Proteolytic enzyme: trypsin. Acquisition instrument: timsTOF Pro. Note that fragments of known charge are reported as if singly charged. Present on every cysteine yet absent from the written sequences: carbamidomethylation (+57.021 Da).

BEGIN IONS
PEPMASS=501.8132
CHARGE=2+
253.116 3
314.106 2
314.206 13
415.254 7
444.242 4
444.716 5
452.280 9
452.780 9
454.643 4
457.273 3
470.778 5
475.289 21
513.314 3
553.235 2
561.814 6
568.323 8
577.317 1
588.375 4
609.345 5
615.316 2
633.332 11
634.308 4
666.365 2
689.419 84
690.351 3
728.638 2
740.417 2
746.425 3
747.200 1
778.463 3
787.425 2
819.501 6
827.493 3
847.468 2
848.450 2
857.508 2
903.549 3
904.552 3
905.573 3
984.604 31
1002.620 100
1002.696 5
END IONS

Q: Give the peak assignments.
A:
475.289 → y4
588.375 → y5 +I
689.419 → y6 +T
903.549 → y7 +K(hib)
452.280 → y7++
314.206 → b2 +VK(hib)
415.254 → b3 +T
457.273 → y4-H2O
740.417 → b6-NH3
1002.620 → p
444.242 → int TITQ
452.780 → y7++ isotope
904.552 → y7 isotope

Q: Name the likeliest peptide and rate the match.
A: VK(hib)TITQVK (confidence 90%)